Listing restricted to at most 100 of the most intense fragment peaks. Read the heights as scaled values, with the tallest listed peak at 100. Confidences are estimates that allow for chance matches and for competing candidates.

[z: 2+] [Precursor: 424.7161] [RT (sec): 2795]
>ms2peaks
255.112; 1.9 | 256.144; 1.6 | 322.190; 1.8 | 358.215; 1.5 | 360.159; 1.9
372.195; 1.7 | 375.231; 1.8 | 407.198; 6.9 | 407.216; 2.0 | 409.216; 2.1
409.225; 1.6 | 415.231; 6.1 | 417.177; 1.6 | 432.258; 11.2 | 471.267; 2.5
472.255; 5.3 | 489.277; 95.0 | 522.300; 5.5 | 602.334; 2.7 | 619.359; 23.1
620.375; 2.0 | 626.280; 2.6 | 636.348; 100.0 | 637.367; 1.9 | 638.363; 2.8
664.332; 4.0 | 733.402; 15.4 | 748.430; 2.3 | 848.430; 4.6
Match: DPFGGSLR (prob. 99%)
Modified residues: none
Molecular formula: C37H57N11O12
Calculated mass: 847.4188 Da
Precursor mass error: -1.4 ppm
Bond coverage: 5 of 7
Explained peaks: y3-NH3 = 358.215; b3 = 360.159; y3 = 375.231; y4-NH3 = 415.231; b4 = 417.177; y4 = 432.258; y5-H2O = 471.267; y5-NH3 = 472.255; y5 = 489.277; y6 = 636.348; y7 = 733.402; p = 848.430

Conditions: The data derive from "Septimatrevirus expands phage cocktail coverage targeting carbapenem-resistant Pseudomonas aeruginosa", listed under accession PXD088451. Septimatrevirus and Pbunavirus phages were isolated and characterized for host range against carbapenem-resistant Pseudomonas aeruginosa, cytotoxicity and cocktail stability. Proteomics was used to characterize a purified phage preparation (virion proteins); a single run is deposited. Digestion enzyme: trypsin. MS used: timsTOF HT.